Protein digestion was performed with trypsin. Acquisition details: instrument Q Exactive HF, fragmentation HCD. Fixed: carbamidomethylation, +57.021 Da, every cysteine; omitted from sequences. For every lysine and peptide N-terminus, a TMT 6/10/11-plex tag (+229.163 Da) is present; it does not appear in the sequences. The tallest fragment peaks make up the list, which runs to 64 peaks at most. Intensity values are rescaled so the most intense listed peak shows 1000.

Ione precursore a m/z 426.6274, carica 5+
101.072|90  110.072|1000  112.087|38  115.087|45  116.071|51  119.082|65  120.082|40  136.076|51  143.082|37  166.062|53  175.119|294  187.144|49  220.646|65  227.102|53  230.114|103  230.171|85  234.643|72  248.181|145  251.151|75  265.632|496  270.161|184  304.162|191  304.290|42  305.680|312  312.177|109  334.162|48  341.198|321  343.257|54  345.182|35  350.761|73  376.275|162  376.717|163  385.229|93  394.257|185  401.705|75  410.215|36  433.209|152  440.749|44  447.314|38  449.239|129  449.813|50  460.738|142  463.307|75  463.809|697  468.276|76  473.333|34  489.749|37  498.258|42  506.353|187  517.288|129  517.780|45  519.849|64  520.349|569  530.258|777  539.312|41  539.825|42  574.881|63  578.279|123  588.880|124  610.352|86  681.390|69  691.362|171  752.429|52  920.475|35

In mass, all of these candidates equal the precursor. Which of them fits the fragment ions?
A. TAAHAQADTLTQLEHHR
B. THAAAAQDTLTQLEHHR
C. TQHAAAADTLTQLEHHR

B; THAAAAQDTLTQLEHHR. b and y ion matches: 15 for A, 21 for B and 11 for C.

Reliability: very high
Peaks accounted for:
mz,ion
175.119,y1+
312.177,y2+
449.239,y3+
578.279,y4+
691.362,y5+
410.215,y6++
920.475,y7+
460.738,y7++
517.288,y8++
468.276,b2+
234.643,b2++
539.312,b3+
270.161,b3++
610.352,b4+
305.680,b4++
681.390,b5+
341.198,b5++
752.429,b6+
376.717,b6++
440.749,b7++
498.258,b8++
401.705,y6-NH3++
489.749,b8-NH3++
115.087,int(AA-CO)
143.082,int(AA)
230.114,int(TQ)
101.072,imm(Q)
110.072,imm(H)
112.087,imm(R-NH3)
230.171,cleaved tag